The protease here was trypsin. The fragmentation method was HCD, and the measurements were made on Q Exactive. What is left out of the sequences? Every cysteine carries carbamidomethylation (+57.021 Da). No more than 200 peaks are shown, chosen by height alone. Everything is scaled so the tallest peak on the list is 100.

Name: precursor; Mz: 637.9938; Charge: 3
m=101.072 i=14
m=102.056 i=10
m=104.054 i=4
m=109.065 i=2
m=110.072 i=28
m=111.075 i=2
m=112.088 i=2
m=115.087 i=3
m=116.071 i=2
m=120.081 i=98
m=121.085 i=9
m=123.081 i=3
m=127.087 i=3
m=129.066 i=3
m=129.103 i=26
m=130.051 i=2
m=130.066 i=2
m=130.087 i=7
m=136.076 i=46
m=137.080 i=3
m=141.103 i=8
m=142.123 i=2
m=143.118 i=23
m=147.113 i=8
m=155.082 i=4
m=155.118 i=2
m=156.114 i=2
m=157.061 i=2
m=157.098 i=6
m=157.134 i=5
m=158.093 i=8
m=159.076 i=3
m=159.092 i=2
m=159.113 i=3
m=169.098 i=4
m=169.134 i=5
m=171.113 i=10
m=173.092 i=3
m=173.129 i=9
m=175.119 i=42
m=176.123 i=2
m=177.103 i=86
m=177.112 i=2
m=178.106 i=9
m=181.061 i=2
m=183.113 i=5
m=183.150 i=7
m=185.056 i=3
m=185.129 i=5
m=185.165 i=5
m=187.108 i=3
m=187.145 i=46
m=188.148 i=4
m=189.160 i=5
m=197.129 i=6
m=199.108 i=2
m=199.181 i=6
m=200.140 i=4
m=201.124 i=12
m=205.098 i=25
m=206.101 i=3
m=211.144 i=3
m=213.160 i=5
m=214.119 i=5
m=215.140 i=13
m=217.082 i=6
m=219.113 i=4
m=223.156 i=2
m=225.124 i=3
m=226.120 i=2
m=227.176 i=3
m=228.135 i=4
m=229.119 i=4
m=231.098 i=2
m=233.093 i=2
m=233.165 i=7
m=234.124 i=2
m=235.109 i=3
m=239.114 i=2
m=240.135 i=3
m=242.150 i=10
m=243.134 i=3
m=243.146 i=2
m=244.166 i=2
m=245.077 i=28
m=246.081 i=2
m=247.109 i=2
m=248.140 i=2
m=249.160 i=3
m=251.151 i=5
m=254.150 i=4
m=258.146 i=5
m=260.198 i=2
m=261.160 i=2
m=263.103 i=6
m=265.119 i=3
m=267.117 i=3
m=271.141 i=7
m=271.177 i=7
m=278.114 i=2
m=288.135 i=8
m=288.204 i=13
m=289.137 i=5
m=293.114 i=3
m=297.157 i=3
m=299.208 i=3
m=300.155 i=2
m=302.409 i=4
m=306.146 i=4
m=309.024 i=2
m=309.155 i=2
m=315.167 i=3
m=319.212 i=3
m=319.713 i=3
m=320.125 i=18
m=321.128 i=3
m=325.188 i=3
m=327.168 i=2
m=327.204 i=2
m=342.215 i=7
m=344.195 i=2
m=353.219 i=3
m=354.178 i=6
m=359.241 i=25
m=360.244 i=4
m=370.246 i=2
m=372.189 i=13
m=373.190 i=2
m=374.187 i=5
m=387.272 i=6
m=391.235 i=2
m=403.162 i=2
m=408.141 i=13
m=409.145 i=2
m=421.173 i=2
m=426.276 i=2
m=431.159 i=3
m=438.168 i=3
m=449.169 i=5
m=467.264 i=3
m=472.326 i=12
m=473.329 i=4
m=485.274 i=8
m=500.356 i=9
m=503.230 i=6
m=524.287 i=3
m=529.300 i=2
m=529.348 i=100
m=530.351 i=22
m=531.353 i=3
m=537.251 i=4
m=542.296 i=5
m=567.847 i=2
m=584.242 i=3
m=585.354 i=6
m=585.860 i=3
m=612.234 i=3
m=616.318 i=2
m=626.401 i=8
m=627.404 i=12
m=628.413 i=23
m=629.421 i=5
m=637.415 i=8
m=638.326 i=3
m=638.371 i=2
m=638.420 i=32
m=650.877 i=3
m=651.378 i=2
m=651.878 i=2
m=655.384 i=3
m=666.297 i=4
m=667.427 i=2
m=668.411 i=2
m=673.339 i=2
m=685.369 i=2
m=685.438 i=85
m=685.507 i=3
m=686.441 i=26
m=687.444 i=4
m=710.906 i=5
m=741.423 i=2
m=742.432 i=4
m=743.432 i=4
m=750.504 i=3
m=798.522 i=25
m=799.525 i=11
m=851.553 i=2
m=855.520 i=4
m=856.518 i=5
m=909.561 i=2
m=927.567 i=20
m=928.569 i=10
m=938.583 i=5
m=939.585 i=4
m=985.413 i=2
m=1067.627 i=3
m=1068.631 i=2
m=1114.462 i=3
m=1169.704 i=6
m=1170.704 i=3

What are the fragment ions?
y1 = 175.119, y2 = 288.204, y3 = 359.241, y4 = 472.326, y5 = 529.348, y6 = 628.413, y7 = 685.438, y8 = 798.522, y9 = 927.567, y10 = 1169.704, y10 2+ = 585.354, y11 2+ = 650.877, b2 = 205.098, b3 = 320.125, b4 = 449.169, b5 = 612.234, b7 = 985.413, b8 = 1114.462, y1-NH3 = 158.093, y2-NH3 = 271.177, y3-NH3 = 342.215, y7-NH3 = 668.411, y9-H2O = 909.561, b4-H2O = 431.159, a2 = 177.103, a4 = 421.173, int(GV-CO) = 129.103, int(LG-CO) = 143.118, int(GV) = 157.098, int(IA-CO) = 157.134, int(LG) = 171.113, int(IA) = 185.129, int(GVG) = 214.119, int(EL-CO) = 215.140, int(DE-CO) = 217.082, int(EL-H2O) = 225.124, int(FD-CO) = 235.109, int(GIA) = 242.150, int(EL) = 243.134, int(DE) = 245.077, int(FD) = 263.103, int(EY-CO) = 265.119, int(EY) = 293.114, int(ELG) = 300.155, int(LGVG) = 327.204, int(K[GG]E-CO) = 344.195, int(K[GG]E-H2O) = 354.178, int(K[GG]E) = 372.189, int(MK[GG]) = 374.187, int(DEY) = 408.141, int(K[GG]EL-H2O) = 467.264, int(K[GG]EL) = 485.274, int(MK[GG]E) = 503.230, int(YMK[GG]) = 537.251, int(K[GG]ELG) = 542.296, int(MK[GG]EL) = 616.318, int(EYMK[GG]) = 666.297, Imm-E = 102.056, Imm-M = 104.054, Imm-R-NH3 = 112.088, Imm-F = 120.081, Imm-Y = 136.076, Imm-F M+1 = 121.085, Imm-Y M+1 = 137.080, y1 M+1 = 176.123, a2 M+1 = 178.106, b2 M+1 = 206.101, int(DE) M+1 = 246.081, b3 M+1 = 321.128, y3 M+1 = 360.244, int(K[GG]E) M+1 = 373.190, int(DEY) M+1 = 409.145, y4 M+1 = 473.329, y5 M+1 = 530.351, y5 M+2 = 531.353, y10 2+ M+1 = 585.860, y6 M+1 = 629.421, y11 2+ M+1 = 651.378, y11 2+ M+2 = 651.878, y7 M+1 = 686.441, y7 M+2 = 687.444, y8 M+1 = 799.525, y9 M+1 = 928.569, y10 M+1 = 1170.704

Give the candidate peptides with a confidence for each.
GFDEYMK[GG]ELGVGIALR
ID confidence: near certain

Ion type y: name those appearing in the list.
y1, y2, y3, y4, y5, y6, y7, y8, y9, y10 and y11.

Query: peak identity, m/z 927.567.
For m/z 927.567, the assignment is y9: the last 9 residues (ELGVGIALR), charge 1+.

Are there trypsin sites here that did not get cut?
No site was missed.

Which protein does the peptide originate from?
Fatty acid-binding protein 5 (FABP5, Q01469), residues 18 to 33.